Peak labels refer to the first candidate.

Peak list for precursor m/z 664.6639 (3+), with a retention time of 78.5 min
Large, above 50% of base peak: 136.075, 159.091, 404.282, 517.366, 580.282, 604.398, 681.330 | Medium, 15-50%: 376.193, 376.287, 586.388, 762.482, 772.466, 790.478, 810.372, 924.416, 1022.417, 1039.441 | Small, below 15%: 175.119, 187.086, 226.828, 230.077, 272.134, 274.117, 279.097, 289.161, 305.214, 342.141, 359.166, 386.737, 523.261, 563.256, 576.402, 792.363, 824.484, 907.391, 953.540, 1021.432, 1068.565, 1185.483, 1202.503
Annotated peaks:
  175.119 y1 +R
  289.161 y2 +N
  376.193 y3 +S
  523.261 y4 +F
  580.282 y5 +G
  681.330 y6 +T
  810.372 y7 +E
  924.416 y8 +N
  1039.441 y9 +D
  1202.503 y10 +Y
  404.282 b1 +(+304.21)-V
  517.366 b2 +L
  604.398 b3 +S
  790.478 b4 +W
  953.540 b5 +Y
  1068.565 b6 +D
  272.134 y2-NH3
  359.166 y3-NH3
  563.256 y5-NH3
  792.363 y7-H2O
  907.391 y8-NH3
  1021.432 y9-H2O
  1022.417 y9-NH3
  1185.483 y10-NH3
  586.388 b3-H2O
  772.466 b4-H2O
  376.287 a1
  576.402 a3
  762.482 a4
  230.077 DN internal
  274.117 SW internal
  279.097 YD internal
  136.075 imm Y
  159.091 imm W
  305.214 whole tag
Ranking:
  (+304.21)-VLSWYDNETGFSNR, probability 99%
PTMs: a TMTpro tag on the N-terminus | Error: -0.5 ppm | Matched intensity: 97% | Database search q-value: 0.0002 | Source protein: Glyceraldehyde-3-phosphate dehydrogenase (gapdh, Q6MP20) | Protein's organism: Bdellovibrio bacteriovorus | Stretches of unproven order: none

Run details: Species of origin: Bdellovibrio bacteriovorus HD100. Sample details: strain: HD100 and K-12 MG1655; material: cell pellet; genotype: wild type; medium: Ca/HEPES buffer. Digestion: trypsin. The experiment used Orbitrap Fusion Lumos as its mass spectrometer.